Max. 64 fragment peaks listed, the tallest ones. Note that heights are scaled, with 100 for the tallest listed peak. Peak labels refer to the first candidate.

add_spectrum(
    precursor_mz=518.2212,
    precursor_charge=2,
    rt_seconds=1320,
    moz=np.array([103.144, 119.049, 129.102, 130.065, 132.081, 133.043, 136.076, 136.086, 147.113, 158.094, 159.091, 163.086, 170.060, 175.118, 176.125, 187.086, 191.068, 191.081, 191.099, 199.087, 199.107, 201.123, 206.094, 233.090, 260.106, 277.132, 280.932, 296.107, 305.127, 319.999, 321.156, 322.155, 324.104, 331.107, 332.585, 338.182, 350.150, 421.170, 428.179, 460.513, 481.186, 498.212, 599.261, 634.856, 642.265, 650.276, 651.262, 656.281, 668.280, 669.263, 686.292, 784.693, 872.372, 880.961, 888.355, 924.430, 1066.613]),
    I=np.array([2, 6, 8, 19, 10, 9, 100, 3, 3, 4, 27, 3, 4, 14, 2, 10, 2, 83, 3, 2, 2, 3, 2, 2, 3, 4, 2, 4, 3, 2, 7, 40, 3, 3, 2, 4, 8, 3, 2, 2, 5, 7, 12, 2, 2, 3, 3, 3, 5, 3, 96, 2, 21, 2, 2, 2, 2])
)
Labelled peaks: 175.118 -> y1 +R | 338.182 -> y2 +Y | 498.212 -> y3 +C[Carbamidomethyl] | 599.261 -> y4 +T | 686.292 -> y5 +S | 872.372 -> y6 +W | 350.150 -> b2 +YW | 158.094 -> y1-NH3 | 321.156 -> y2-NH3 | 481.186 -> y3-NH3 | 668.280 -> y5-H2O | 669.263 -> y5-NH3 | 428.179 -> y6-NH3 2+ | 322.155 -> a2 | 133.043 -> Imm-C(cam) | 136.076 -> Imm-Y | 159.091 -> Imm-W
Peptide call: YWSTC[Carbamidomethyl]YR [secure, 99%]
Chemical formula: C47H62N12O13S
Share of listed intensity explained: 62%
Backbone bonds with an ion: 6 of 6
From protein: C-type lectin domain-containing protein (LOC106565579, A0A1S3LBJ3)
Observed mass: 1034.428 Da

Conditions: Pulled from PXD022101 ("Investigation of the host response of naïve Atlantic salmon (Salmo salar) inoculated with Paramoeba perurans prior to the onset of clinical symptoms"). Organism(s): Salmo salar. Naive Atlantic salmon were challenged with the amoeba Paramoeba perurans, the cause of amoebic gill disease, and gill and serum were sampled from unchallenged controls and at 2, 3, 4, 7, 9, 11 and 14 days post-inoculation (four fish per timepoint). Label-free proteomics compared each timepoint with naive controls to characterise the early host immune response. This deposit holds serum runs only. Enzymatic digestion was performed using trypsin. MS instrument: Q Exactive | fragmentation: HCD.